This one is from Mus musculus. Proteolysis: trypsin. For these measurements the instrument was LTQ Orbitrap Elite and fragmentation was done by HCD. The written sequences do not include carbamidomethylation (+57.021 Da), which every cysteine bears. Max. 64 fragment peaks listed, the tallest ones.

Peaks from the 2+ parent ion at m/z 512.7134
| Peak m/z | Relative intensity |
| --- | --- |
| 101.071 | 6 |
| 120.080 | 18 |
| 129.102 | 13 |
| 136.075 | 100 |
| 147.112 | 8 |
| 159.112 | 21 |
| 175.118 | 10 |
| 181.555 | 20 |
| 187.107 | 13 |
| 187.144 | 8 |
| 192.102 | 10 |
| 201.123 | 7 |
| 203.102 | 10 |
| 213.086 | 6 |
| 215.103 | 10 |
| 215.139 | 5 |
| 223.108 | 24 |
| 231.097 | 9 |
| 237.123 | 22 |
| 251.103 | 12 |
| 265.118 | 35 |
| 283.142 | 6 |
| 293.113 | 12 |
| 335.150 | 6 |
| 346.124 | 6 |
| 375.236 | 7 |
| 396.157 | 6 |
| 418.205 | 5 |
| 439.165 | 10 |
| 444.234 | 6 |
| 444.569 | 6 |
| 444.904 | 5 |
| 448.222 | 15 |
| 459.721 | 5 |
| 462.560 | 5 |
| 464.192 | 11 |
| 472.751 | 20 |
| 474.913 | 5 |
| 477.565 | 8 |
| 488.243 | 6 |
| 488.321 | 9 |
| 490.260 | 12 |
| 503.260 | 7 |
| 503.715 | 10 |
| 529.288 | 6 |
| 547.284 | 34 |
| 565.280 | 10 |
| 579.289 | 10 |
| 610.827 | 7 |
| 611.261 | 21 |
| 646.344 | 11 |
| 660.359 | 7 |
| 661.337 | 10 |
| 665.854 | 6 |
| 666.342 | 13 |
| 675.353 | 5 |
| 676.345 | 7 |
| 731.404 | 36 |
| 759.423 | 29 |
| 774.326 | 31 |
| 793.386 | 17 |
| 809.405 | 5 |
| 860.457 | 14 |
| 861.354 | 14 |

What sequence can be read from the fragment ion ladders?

The precursor's neutral mass is 1023.412 Da, given m/z 512.7134 and charge 2+.

y-ion ladder, read starting at the C-terminus, from H2O plus a proton (19.018):
y1 175.118: +156.100 = R
y2 335.150: +160.032 = C(+57.02)
y3 464.192: +129.042 = E
y4 611.261: +147.069 = F
y5 774.326: +163.065 = Y
y6 861.354: +87.028 = S
From the final y ion to the whole peptide (MH+): 163.07 = Y

The peptide comes out as YSYFECR, calculated mass 1023.412 Da.

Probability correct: 0.99
Fragment matches: Imm-F 120.080; Imm-Y 136.075; y1 175.118; a2 223.108; b2 251.103; y2 335.150; b3-H2O 396.157; y3 464.192; y4 611.261; y5 774.326; y6 861.354